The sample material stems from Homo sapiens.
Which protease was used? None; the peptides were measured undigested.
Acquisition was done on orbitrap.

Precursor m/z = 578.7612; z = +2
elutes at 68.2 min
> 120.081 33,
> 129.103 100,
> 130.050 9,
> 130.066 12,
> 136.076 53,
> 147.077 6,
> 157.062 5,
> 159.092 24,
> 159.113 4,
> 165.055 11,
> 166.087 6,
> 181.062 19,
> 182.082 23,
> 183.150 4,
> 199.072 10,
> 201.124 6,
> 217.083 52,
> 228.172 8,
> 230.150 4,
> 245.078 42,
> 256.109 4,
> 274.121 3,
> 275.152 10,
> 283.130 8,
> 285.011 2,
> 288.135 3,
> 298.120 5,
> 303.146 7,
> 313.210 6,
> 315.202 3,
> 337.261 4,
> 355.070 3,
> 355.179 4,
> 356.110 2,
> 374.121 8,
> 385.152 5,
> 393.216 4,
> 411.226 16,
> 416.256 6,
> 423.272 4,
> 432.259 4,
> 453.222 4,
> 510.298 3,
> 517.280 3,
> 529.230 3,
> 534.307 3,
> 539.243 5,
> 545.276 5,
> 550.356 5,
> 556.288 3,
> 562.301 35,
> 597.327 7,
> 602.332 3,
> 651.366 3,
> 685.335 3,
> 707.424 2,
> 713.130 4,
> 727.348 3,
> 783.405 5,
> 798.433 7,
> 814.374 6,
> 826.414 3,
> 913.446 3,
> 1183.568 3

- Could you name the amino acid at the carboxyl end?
  Tyrosine [Y].

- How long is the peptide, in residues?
  It contains 9 residues.

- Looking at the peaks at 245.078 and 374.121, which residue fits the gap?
  The gap amounts to 129.043; the matching residue is glutamate (E) at residue mass 129.043.

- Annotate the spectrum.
  182.082 is y1 +Y | 283.130 is y2 +T | 411.226 is y3 +K | 510.298 is y4 +V | 597.327 is y5 +S | 783.405 is y6 +W | 245.078 is b2 +DE | 374.121 is b3 +E | 393.216 is y3-18 | 356.110 is b3-18 | 217.083 is a2 | 315.202 is int(SVK) | 136.076 is immonium Y | 159.092 is immonium W

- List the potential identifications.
  DEEWSVKTY
Estimated probability: 99%

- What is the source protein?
  Adenosine deaminase 2 (ADA2, Q9NZK5), residues 261 to 269.

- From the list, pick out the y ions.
  y1, y2, y3, y4, y5 and y6.